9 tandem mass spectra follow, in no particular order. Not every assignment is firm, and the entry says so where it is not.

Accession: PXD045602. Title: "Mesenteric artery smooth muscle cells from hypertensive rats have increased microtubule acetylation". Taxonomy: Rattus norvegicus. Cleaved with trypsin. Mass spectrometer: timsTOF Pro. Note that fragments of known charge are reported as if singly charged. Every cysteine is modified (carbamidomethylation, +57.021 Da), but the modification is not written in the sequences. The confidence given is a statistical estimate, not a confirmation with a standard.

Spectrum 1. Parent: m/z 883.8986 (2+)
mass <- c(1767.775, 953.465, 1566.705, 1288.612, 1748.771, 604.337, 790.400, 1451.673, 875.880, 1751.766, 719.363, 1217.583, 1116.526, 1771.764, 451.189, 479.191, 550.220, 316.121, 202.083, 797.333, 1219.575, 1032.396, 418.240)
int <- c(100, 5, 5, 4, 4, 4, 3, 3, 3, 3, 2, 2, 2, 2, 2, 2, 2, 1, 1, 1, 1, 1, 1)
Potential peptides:
1) SYNNATYYADSVKDR (prob. 0.75)
2) other (prob. 0.25)
Ions assigned: y3 = 418.24, y5 = 604.34, y6 = 719.36, y7 = 790.40, y8 = 953.47, y9 = 1116.53, y10 = 1217.58, y11 = 1288.61, b4 = 479.19, b5 = 550.22, a4 = 451.19

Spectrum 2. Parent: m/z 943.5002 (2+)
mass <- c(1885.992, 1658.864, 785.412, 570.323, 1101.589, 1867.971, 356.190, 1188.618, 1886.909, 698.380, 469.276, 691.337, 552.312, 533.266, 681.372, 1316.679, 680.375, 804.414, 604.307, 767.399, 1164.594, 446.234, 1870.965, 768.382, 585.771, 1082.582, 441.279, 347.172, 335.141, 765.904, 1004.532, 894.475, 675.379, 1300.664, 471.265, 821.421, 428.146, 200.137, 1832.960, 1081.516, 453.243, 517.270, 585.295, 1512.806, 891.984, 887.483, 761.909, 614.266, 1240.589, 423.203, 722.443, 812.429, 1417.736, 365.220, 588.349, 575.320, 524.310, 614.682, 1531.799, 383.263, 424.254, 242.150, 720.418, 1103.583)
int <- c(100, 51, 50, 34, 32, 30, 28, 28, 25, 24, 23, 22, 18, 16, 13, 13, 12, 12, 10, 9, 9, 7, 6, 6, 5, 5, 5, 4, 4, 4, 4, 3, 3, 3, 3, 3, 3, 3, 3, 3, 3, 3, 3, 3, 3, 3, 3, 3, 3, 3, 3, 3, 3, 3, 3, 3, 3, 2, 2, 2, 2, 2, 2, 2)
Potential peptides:
1) NIQLTQSPSLLSASVGDR (prob. 0.99)
Monoisotopic mass: 1884.9905 Da
Explained intensity: 76%
Backbone bonds with an ion: 13 of 17
Protein: Ig-like domain-containing protein (ENSRNOG00000069193, A0A8I5ZN60)
Position in protein: 21-38
Residues whose order the peaks leave open: N1-I2, S9-L10, G16-R18
Ions assigned: y3 = 347.17, y4 = 446.23, y5 = 533.27, y6 = 604.31, y7 = 691.34, y8 = 804.41, y10 = 1004.53, y11 = 1101.59, y12 = 1188.62, y13 = 1316.68, y14 = 1417.74, y15 2+ = 765.90, y16 = 1658.86, b3 = 356.19, b4 = 469.28, b5 = 570.32, b6 = 698.38, b7 = 785.41, b10 = 1082.58, y15-H2O = 1512.81, y16-NH3 2+ = 821.42, b5-H2O = 552.31, b6-H2O = 680.38, b7-H2O = 767.40, b7-NH3 = 768.38, a2 = 200.14, a4 = 441.28, precursor = 1885.99, internal-IQ = 242.15

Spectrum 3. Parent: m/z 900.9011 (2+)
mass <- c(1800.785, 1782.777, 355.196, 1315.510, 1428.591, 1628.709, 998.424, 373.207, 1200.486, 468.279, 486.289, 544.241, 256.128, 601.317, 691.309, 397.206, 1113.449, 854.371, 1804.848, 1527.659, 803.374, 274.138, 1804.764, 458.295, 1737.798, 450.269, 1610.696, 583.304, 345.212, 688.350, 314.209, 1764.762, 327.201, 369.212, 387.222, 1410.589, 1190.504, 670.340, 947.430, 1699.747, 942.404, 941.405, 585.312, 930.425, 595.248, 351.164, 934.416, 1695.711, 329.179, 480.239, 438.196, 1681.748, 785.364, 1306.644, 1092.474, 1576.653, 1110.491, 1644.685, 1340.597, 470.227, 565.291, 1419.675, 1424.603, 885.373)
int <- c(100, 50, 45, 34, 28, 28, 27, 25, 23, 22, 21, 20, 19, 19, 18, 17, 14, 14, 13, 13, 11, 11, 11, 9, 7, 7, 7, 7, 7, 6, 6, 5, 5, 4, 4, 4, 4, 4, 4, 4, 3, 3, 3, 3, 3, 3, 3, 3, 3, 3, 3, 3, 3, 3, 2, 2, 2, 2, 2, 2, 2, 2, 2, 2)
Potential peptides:
1) TATVLDSDGSYFM[Oxidation]YSK (prob. 0.99)
Monoisotopic mass: 1799.7924 Da
Explained intensity: 79%
Backbone bonds with an ion: 13 of 15
Residues whose order the peaks leave open: Y14-K16
Ions assigned: y3 = 397.21, y4 = 544.24, y5 = 691.31, y6 = 854.37, y7 = 941.41, y8 = 998.42, y9 = 1113.45, y10 = 1200.49, y11 = 1315.51, y12 = 1428.59, y13 = 1527.66, y14 = 1628.71, y15 = 1699.75, b3 = 274.14, b4 = 373.21, b5 = 486.29, b6 = 601.32, b7 = 688.35, b8 = 803.37, b10 = 947.43, b11 = 1110.49, y12-H2O = 1410.59, y14-H2O = 1610.70, y15-H2O = 1681.75, b3-H2O = 256.13, b4-H2O = 355.20, b5-H2O = 468.28, b6-H2O = 583.30, b7-H2O = 670.34, b8-H2O = 785.36, b11-H2O = 1092.47, b13-CH4SO = 1340.60, a4 = 345.21, a5 = 458.30, precursor = 1800.79, internal-TVL = 314.21, y7 isotope = 942.40

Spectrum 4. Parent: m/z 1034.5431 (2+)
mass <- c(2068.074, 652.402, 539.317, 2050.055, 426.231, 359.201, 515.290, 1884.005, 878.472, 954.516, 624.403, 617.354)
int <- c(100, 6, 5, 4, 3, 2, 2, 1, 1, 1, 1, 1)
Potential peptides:
1) SPQLLIYN[Deamidated]ANSLHTGVPSR (prob. 0.45)
2) SPQLLIYNAN[Deamidated]SLHTGVPSR (prob. 0.35)
3) other (prob. 0.20)
Ions assigned (best match): y3 = 359.20, y5 = 515.29, y16 2+ = 878.47, y17 = 1884.01, b4 = 426.23, b5 = 539.32, b6 = 652.40, a6 = 624.40, precursor = 2068.07

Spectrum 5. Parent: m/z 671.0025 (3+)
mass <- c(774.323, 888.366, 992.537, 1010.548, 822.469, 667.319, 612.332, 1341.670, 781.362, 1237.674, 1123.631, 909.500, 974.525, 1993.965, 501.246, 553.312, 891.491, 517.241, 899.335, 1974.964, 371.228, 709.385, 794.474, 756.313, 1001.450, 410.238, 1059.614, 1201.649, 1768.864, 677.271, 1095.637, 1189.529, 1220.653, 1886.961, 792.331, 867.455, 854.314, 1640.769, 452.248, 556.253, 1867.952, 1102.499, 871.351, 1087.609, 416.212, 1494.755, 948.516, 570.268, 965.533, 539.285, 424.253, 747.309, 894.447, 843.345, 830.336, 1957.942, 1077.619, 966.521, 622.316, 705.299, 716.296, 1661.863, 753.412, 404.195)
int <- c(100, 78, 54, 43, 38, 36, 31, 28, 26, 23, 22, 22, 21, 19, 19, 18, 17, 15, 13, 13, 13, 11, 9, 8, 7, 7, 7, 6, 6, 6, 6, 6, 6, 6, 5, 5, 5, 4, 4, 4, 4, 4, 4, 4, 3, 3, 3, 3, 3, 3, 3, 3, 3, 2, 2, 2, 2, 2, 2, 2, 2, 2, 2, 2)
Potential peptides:
1) KLEPSGPISTINPCP[Oxidation]PCK (prob. 0.70)
2) other (prob. 0.30)
Ions assigned: y3 = 404.20, y4 = 517.24, y5 = 677.27, y6 = 774.32, y7 = 888.37, y8 = 1001.45, y9 = 1102.50, y10 = 1189.53, y15 = 1640.77, b3 = 371.23, b6 = 612.33, b7 = 709.39, b8 = 822.47, b9 = 909.50, b10 = 1010.55, b11 = 1123.63, b12 = 1237.67, b14 = 1494.76, b9-H2O = 891.49, b10-H2O = 992.54, b11-H2O 2+ = 553.31, b12-NH3 = 1220.65, a8 = 794.47, a11 = 1095.64, internal-STIN = 416.21, internal-PSGPI = 452.25

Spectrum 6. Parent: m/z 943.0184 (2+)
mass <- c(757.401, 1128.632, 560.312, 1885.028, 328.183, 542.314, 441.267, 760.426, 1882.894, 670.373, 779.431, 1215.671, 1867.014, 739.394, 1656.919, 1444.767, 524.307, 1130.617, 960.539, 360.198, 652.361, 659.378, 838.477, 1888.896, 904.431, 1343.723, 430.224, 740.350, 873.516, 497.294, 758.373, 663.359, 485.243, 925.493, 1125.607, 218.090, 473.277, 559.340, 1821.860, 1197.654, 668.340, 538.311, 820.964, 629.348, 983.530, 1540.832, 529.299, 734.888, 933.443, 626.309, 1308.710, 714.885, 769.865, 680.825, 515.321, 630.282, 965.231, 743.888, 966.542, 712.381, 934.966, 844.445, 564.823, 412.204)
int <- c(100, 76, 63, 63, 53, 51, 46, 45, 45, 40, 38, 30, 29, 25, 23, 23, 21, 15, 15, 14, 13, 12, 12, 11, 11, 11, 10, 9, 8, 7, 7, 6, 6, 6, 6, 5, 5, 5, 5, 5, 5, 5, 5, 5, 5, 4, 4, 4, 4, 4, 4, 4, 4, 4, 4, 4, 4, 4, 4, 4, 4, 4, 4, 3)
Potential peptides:
1) DIVLTQSPASLTVSLGQR (prob. 0.75)
2) other (prob. 0.25)
Ions assigned: y3 = 360.20, y4 = 473.28, y5 = 560.31, y6 = 659.38, y7 = 760.43, y8 = 873.52, y9 = 960.54, y11 = 1128.63, y11 2+ = 564.82, y12 = 1215.67, y13 = 1343.72, y14 = 1444.77, y15 2+ = 779.43, y16 = 1656.92, b3 = 328.18, b4 = 441.27, b5 = 542.31, b6 = 670.37, b7 = 757.40, b9 = 925.49, b11 = 1125.61, y12-H2O = 1197.65, y13-H2O 2+ = 663.36, y15-NH3 = 1540.83, b5-H2O = 524.31, b6-H2O = 652.36, b7-H2O = 739.39, b13-NH3 = 1308.71, precursor = 1885.03, internal-LTQS = 430.22

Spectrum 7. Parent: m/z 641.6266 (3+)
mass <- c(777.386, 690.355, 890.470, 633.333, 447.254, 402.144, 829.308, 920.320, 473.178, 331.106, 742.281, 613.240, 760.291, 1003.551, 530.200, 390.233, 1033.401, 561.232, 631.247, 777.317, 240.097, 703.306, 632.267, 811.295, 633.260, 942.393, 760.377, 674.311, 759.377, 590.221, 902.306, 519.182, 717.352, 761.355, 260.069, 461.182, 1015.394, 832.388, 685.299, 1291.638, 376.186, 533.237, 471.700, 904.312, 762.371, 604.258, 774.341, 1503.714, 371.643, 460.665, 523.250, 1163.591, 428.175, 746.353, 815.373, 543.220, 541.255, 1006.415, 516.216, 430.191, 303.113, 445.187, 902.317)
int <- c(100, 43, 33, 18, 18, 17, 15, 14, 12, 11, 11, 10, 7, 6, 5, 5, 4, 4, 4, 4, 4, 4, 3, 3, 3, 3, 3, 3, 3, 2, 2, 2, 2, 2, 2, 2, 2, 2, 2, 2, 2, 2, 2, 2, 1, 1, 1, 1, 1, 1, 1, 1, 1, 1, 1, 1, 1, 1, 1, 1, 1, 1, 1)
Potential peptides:
1) MASCD[Dehydrated]RGCLLSP[Oxidation]GEIMK (prob. 0.15)
2) MAS[Dehydrated]CDRGCLLSPGEIM[Oxidation]K (prob. 0.15)
3) MASCD[Dehydrated]RGCLLSPGEIM[Oxidation]K (prob. 0.10)
4) other (prob. 0.60)
Ions assigned (best match): y6 = 690.36, y7 = 777.39, y8 = 890.47, y9 = 1003.55, y10 = 1163.59, b7 = 760.29, b8 = 920.32, b8 2+ = 460.67, b9 = 1033.40, y7-H2O = 759.38, b7-H2O = 742.28, b7-H2O 2+ = 371.64, b8-H2O = 902.31, b9-H2O = 1015.39

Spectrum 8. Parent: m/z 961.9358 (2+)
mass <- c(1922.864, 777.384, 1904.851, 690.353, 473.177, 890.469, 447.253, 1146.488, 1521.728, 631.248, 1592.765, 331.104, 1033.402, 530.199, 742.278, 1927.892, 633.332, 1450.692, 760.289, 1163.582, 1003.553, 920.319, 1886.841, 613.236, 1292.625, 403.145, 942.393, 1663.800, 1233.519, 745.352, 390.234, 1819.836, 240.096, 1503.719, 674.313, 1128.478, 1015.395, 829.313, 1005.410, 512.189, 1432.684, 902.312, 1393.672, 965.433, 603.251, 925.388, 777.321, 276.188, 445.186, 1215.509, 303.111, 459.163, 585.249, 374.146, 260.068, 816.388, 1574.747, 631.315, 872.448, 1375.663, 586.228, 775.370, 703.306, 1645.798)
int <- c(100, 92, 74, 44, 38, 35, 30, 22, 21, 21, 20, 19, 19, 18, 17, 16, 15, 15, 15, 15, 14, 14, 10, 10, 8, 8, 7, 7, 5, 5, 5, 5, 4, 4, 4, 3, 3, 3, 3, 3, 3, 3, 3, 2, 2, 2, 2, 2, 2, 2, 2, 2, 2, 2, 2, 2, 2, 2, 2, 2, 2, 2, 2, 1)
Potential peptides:
1) MAS[Dehydrated]CDRGCLLSPGEIM[Oxidation]K (prob. 0.15)
2) MAS[Dehydrated]CDRGCLLSP[Oxidation]GEIMK (prob. 0.15)
3) MASCD[Dehydrated]RGCLLSPGEIM[Oxidation]K (prob. 0.10)
4) other (prob. 0.60)
Ions assigned (best match): y6 = 690.35, y7 = 777.38, y8 = 890.47, y9 = 1003.55, y10 = 1163.58, b7 = 760.29, b8 = 920.32, b9 = 1033.40, b10 = 1146.49, b11 = 1233.52, b7-H2O = 742.28, b8-H2O = 902.31, b9-H2O = 1015.40, b10-H2O = 1128.48, b11-H2O = 1215.51, a9 = 1005.41, precursor = 1922.86

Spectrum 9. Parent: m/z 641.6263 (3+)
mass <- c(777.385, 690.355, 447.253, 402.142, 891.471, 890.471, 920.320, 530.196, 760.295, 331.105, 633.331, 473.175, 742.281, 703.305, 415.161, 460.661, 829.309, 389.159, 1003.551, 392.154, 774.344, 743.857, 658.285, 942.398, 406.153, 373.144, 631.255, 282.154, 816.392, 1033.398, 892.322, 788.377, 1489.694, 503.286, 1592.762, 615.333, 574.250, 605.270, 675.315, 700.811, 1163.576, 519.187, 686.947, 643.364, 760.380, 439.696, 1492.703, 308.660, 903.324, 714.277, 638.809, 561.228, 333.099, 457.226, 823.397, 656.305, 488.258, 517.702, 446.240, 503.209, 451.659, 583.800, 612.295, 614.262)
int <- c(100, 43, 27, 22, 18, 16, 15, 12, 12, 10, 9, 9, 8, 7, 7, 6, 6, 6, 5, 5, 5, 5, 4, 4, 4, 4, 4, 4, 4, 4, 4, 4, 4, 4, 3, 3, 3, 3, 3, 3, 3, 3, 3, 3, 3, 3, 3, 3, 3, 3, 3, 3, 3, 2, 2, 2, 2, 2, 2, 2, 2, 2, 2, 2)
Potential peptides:
1) MAS[Dehydrated]CDRGCLLSP[Oxidation]GEIMK (prob. 0.25)
2) MAS[Dehydrated]CDRGCLLSPGEIM[Oxidation]K (prob. 0.10)
3) MASCD[Dehydrated]RGCLLSPGEIM[Oxidation]K (prob. 0.05)
4) other (prob. 0.60)
Ions assigned (best match): y6 = 690.36, y7 = 777.39, y8 = 890.47, y9 = 1003.55, y10 = 1163.58, b7 = 760.30, b8 = 920.32, b8 2+ = 460.66, b9 = 1033.40, b7-H2O = 742.28, b8-H2O 2+ = 451.66, a8 = 892.32, y8 isotope = 891.47